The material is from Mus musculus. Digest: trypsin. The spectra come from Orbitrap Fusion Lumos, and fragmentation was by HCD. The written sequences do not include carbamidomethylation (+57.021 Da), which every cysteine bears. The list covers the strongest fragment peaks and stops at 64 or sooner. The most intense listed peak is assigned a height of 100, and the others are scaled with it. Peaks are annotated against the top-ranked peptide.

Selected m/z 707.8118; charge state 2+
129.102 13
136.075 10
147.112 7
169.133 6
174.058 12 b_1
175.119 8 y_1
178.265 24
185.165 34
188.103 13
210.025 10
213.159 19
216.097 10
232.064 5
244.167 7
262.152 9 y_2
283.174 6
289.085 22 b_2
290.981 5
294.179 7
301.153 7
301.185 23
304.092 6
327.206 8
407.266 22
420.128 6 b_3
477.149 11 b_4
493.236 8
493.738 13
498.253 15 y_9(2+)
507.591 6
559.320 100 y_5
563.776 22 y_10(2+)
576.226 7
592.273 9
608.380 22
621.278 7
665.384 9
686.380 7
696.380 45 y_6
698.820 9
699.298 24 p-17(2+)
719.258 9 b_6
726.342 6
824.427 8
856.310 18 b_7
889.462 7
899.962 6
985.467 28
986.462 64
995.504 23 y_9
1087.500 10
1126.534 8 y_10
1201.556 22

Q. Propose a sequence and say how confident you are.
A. [+42.0106]-MDMGNQHPSISR (0.99)

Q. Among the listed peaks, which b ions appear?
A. b1, b2, b3, b4, b6 and b7.

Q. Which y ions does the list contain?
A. y1, y2, y5, y6, y9 and y10.

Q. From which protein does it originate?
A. BAG family molecular chaperone regulator 5 (Bag5, Q8CI32), residues 1 to 12.

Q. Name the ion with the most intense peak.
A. At m/z 559.320 the ion is y_5, which denotes the last 5 residues (PSISR), charge 1+.